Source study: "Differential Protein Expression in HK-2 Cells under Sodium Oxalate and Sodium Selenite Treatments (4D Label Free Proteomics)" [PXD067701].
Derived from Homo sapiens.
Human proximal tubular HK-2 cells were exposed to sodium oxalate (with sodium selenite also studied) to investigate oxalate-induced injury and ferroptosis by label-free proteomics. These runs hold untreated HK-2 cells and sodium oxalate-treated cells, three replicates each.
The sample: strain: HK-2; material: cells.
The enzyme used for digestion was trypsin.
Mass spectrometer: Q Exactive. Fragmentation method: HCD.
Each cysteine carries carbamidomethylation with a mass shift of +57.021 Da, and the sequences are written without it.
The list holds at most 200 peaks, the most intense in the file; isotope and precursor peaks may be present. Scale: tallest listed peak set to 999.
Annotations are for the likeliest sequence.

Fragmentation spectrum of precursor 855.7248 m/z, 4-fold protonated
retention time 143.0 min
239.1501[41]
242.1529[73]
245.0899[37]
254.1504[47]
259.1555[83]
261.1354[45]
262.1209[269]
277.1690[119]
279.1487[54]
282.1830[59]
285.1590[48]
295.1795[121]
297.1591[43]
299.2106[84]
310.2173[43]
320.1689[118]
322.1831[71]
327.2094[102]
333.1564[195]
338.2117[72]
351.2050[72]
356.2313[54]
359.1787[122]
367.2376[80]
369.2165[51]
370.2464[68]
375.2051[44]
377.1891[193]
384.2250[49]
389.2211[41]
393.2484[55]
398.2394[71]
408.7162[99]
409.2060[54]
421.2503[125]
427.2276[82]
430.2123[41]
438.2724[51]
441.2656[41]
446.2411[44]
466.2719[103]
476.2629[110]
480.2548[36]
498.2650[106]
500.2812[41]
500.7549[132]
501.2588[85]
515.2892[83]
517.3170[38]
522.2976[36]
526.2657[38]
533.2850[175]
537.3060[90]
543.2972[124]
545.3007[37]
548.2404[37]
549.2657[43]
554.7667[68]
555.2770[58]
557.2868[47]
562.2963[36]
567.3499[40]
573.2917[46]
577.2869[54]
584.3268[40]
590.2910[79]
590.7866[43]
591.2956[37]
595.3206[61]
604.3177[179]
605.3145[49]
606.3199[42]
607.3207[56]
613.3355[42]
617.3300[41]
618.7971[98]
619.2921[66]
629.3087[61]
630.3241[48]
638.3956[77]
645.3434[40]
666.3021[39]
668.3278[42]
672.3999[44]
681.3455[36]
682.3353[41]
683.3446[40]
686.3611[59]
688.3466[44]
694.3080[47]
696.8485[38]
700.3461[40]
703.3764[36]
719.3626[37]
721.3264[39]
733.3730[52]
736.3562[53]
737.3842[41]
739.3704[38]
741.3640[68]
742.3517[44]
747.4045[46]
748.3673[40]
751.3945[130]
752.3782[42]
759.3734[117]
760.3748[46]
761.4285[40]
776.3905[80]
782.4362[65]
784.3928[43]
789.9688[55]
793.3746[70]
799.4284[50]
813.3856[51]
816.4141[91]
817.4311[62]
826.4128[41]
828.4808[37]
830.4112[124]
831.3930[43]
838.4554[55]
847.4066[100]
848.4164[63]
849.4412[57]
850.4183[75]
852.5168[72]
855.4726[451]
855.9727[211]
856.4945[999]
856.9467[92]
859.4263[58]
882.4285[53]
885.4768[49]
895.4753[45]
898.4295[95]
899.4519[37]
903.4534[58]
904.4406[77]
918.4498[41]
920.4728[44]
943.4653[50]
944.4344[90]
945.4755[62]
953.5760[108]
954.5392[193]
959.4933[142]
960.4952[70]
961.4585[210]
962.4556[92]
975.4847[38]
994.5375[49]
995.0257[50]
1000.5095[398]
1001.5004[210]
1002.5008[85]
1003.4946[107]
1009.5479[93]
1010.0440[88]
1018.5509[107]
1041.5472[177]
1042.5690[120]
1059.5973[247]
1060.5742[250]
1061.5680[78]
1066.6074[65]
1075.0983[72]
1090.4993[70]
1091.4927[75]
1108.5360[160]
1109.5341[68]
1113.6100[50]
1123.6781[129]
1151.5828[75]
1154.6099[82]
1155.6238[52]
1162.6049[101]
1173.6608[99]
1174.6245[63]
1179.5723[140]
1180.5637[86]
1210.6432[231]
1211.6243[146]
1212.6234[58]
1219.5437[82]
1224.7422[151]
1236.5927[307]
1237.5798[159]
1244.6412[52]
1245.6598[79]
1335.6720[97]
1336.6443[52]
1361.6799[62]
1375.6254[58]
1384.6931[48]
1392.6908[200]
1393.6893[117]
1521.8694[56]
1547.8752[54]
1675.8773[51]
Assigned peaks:
| m/z | ion |
|---|---|
| 476.2629 | y4 |
| 719.3626 | y6 +QD |
| 816.4141 | y7 +P |
| 903.4534 | y8 +S |
| 1000.5095 | y9 +P |
| 500.7549 | y9^2 |
| 557.2868 | y10^2 +L |
| 1210.6432 | y11 +P |
| 1018.5509 | y19^2 |
| 1245.6598 | y23^2 |
| 817.4311 | b8 |
| 1059.5973 | b10 +IE |
| 1675.8773 | b15 |
| 838.4554 | b15^2 |
| 573.2917 | y5-H2O |
| 1009.5479 | y19-H2O^2 |
| 686.3611 | b7-H2O |
| 799.4284 | b8-H2O |
| 1041.5472 | b10-H2O |
| 501.2588 | y9^2+i |
| 1010.0440 | y19-H2O^2+i |
Likeliest peptide: SIFGDALLIEPLDKYPLAPGVPLPSPQDLMGR (90%)
PTMs: none
Error: +14.3 ppm
Matched intensity: 13%
Backbone bonds with an ion: 12 of 31
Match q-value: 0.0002
Source protein: 1-phosphatidylinositol 4,5-bisphosphate phosphodiesterase beta-3 (PLCB3, Q01970)
Residues: 431-462
Measured neutral mass: 3418.870 Da
Residues whose order the peaks leave open: S1-L8, P11-D13, K14-Y15, P16-V21, Q27-D28, L29-R32